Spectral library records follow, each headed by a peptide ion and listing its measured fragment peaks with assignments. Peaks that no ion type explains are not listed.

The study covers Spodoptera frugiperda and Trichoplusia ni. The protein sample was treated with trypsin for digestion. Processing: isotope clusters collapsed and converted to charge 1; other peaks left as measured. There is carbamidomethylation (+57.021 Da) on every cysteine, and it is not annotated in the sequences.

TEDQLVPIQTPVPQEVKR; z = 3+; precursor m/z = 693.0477
175.119 113 y1
183.149 154 int. PI-CO
203.104 220 a2
211.144 60 int. PI
231.098 155 b2
242.151 53 int. QL
244.093 186 int. DQ
339.204 245 int. PIQ
341.219 36 int. QLV
357.178 116 int. DQL
373.138 35 int. EDQ
422.243 52 int. PVPQ
440.255 102 int. PIQT
474.185 119 b4
569.256 54 b5-H2O
582.332 50 y10-H2O++
582.824 36 y10-NH3++
587.268 111 b5
686.339 52 b6
756.433 555 y6
952.560 999 y8
1053.610 407 y9
1391.797 894 y12
1490.873 246 y13
Confidence: 0.99

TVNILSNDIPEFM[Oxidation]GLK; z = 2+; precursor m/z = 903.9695
120.081 31 imm. F
129.103 54 y1-H2O
173.129 279 a2
183.113 47 b2-H2O
200.140 321 int. NI-CO
201.123 407 b2
214.120 43 int. VN
228.135 197 int. NI
315.167 909 b3
317.111 56 int. SND
317.220 35 y3
341.218 53 int. NIL
400.257 224 a4
428.252 269 b4
430.194 47 int. LSND
464.253 55 y4
547.327 45 y5-CH4SO
611.321 64 y5
773.419 659 y7-CH4SO
837.417 999 y7
886.507 73 y8-CH4SO
950.501 177 y8
1001.531 48 y9-CH4SO
1065.517 46 y9
1179.581 64 y10
1266.600 443 y11
1315.688 247 y12-CH4SO
1379.696 148 y12
Confidence: 0.99